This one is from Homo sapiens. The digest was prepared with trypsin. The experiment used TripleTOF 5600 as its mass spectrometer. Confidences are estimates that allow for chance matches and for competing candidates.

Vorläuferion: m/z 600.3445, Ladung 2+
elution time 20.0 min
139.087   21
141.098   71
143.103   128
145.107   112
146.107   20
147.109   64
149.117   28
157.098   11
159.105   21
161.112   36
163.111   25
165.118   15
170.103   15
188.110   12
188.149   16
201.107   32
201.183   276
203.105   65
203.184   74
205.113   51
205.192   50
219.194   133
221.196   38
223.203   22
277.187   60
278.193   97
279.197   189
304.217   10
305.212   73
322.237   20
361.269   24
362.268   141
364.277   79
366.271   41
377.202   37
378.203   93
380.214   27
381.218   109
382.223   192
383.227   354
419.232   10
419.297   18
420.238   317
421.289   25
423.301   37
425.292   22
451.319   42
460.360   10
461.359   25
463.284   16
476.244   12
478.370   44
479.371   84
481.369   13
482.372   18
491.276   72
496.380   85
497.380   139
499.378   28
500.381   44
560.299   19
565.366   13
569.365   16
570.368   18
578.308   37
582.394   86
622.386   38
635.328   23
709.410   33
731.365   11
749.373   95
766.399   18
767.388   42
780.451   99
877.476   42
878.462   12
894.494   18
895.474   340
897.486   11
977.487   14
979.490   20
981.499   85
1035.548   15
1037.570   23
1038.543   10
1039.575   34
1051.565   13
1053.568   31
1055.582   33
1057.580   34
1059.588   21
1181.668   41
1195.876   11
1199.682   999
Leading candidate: [iTRAQ8plex]-DSAGGGK[iTRAQ8plex] (uncertain); alternatively [iTRAQ8plex]-SDAGGGK[iTRAQ8plex] (outside chance)
Matched peaks (first sequence): p at 1199.682; b1 at 420.238; y6-NH3²⁺ at 382.223; y6 at 780.451; b6 at 749.373; cleaved tag at 305.212; y1 at 451.319; y4 at 622.386; b3 at 578.308; b4 at 635.328; b3-H2O at 560.299; y3 at 565.366; b6-H2O at 731.365